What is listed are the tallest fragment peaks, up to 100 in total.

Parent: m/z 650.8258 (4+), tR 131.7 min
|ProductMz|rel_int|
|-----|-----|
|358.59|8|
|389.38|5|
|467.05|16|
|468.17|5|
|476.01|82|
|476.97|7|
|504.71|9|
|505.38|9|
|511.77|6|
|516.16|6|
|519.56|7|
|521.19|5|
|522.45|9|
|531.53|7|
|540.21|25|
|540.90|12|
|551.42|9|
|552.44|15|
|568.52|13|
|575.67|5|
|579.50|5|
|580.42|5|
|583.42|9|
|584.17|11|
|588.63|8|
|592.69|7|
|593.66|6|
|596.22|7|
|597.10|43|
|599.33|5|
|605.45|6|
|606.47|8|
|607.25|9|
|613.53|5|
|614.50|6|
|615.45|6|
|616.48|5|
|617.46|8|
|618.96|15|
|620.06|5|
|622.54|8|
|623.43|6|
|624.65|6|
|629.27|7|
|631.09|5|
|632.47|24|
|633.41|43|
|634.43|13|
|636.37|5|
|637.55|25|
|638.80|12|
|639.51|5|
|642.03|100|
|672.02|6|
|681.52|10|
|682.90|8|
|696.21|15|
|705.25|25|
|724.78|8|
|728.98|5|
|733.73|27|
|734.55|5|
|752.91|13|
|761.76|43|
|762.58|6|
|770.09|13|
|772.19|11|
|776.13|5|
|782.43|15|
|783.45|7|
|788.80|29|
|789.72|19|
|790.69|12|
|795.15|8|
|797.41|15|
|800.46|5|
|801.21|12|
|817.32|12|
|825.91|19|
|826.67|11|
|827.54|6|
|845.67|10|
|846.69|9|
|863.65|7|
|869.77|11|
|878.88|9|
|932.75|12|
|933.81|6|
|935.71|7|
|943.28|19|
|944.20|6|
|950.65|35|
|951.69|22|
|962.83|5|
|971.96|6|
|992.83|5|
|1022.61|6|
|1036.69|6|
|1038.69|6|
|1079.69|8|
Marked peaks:
y3 +TLR 389.38
y4 +Y 552.44
y5 +E 681.52
y6 +T 782.43
y8 +PA 950.65
y8^2 476.01
y9 +E 1079.69
y10^2 +L 597.10
y11^2 +D[Carbamidomethyl] 682.90
y12^2 +T 733.73
b10 1022.61
b11^2 +L 568.52
b12^2 +T 618.96
b13^2 +D[Carbamidomethyl] 705.25
b14^2 +L 761.76
y14^2 or b15^2 825.91
y6 M+1 783.45
Best candidate: TVSGNTVEYALTD[Carbamidomethyl]LEPATEYTLR
Match probability: 0.65
Competing matches: [Carbamidomethyl]-TVSGNTVEYALTDLEPATEYTLR [0.05]; none of these [0.30]
Same sequence; the site is what is uncertain.

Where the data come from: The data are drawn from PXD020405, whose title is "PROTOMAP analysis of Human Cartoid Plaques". Sample origin: Homo sapiens. Proteins were subjected to digestion with trypsin. Fragmentation mode: CID. Expect fragment mass errors of up to 0.5 m/z.